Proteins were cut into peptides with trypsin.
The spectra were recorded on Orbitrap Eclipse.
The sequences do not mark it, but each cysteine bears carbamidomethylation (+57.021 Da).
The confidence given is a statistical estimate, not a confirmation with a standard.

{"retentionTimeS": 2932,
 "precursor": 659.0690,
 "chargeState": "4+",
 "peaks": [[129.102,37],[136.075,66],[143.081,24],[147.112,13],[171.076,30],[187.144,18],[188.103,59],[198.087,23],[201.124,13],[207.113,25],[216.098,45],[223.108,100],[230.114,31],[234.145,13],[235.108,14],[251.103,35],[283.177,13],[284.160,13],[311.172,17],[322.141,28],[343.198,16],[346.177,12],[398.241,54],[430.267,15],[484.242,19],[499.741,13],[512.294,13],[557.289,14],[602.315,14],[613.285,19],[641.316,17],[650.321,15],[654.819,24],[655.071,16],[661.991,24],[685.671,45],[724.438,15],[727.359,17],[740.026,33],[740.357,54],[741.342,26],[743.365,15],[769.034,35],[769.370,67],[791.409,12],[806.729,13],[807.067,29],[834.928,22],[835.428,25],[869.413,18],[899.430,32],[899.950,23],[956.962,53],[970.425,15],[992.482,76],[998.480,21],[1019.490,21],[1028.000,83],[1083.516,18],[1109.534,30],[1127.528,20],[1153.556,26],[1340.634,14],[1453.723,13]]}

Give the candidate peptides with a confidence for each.
NTLSYAADESKLNVEEKQESYSK (prob. 99%)

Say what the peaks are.
y(1)-H2O (129.10); imm(Y) (136.08); int(AA) (143.08); y(1) (147.11); a(2) (188.10); b(2)-H2O (198.09); int(LS) (201.12); int(YA-CO) (207.11); b(2) (216.10); int(SY-CO) (223.11); y(2) (234.15); int(YA) (235.11); int(SY) (251.10); b(3)-H2O (311.17); int(SYA) (322.14); y(4) (484.24); y(8)++ (499.74); y(5) (613.29); b(6) (650.32); prec-NH3++++ (654.82); prec-NH3++++ isotope (655.07); y(17)+++ (661.99); y(18)+++ (685.67); y(12)++ (727.36); y(19)+++ (740.03); y(19)+++ isotope (740.36); y(6) (741.34); y(20)+++ (769.03); y(20)+++ isotope (769.37); y(13)++ (791.41); y(21)+++ (806.73); y(21)+++ isotope (807.07); y(14)++ (834.93); y(14)++ isotope (835.43); y(16)++ (956.96); y(17)++ (992.48); y(8) (998.48); y(18)-NH3++ (1019.49); y(18)++ (1028.00); y(19)++ (1109.53); y(9) (1127.53); y(11) (1340.63); y(12) (1453.72)

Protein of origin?
Plastid inner envelope membrane protein (FAX1, A0A0B4R6Z8, Pisum sativum), residues 57 to 79 (not unique: other genes encoding it, 1).